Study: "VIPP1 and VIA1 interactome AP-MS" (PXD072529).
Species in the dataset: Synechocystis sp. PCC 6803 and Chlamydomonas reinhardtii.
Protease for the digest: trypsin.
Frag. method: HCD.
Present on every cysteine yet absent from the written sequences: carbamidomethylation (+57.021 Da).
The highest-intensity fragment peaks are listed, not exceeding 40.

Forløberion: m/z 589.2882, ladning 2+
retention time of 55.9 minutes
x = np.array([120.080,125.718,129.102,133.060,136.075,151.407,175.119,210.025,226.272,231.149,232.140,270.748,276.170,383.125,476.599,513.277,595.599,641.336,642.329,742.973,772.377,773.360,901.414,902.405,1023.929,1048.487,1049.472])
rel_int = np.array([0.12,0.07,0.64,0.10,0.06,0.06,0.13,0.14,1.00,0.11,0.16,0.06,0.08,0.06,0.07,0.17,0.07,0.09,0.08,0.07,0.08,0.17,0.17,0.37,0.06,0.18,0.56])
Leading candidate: KEFTMPGQ[Ammonia-loss]TR
Probability: 0.35
Close rivals: other, probability 0.65
Fragment ions:
m/z 175.119: y1
m/z 276.170: y2
m/z 773.360: y7
m/z 1049.472: y9
m/z 902.405: b8
m/z 120.080: immonium F